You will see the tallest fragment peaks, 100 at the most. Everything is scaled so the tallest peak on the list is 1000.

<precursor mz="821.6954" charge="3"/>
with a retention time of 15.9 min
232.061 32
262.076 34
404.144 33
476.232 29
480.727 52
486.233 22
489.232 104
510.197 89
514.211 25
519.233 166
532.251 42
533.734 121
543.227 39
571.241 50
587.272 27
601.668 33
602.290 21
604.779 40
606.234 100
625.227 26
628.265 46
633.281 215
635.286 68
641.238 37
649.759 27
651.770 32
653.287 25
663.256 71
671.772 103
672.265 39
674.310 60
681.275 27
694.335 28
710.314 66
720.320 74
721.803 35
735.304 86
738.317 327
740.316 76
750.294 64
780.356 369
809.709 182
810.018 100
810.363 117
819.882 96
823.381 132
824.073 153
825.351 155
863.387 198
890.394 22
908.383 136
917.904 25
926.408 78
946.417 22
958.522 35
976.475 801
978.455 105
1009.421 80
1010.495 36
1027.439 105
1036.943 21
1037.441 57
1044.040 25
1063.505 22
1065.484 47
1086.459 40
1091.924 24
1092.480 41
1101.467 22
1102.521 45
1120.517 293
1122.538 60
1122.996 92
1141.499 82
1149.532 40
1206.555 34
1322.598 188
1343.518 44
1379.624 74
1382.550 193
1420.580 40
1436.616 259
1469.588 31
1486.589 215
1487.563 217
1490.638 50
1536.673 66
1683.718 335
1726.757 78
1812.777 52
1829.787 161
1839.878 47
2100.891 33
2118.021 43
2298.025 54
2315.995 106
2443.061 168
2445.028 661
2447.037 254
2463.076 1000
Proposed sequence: AM[Oxidation]QYDLSTTGGN[Deamidated]SGSPVFNEKNE
How sure: 75%
Could also be: none
Neutral mass: 2462.064 Da
Peak identities: int(NEKN) at 486.233, b(4) at 510.197, y(4) at 519.233, y(9)(2+) at 532.251, b(5) at 625.227, y(5) at 633.281, y(12)-NH3(2+) at 653.287, b(6)-CH4SO at 674.310, y(14)-NH3(2+) at 710.314, b(6) at 738.317, y(6) at 780.356, y(16)(2+) at 819.882, b(7) at 825.351, y(17)(2+) at 863.387, b(8)-H2O at 908.383, b(8) at 926.408, y(8) at 976.475, b(9)-H2O at 1009.421, b(9) at 1027.439, y(9) at 1063.505, b(21)-H2O(2+) at 1092.480, b(21)(2+) at 1101.467, y(10)-H2O at 1102.521, y(10) at 1120.517, y(21)(2+) at 1122.996, b(11) at 1141.499, y(12) at 1322.598, b(13) at 1343.518, y(13) at 1379.624, b(14)-H2O at 1382.550, y(14) at 1436.616, b(15)-H2O at 1469.588, b(17) at 1683.718, b(18)-H2O at 1812.777, b(22)-H2O at 2298.025, b(22) at 2315.995

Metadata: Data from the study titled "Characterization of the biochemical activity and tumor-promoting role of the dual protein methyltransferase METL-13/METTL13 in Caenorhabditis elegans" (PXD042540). The sample comes from Caenorhabditis elegans. The digestion used Glu-C.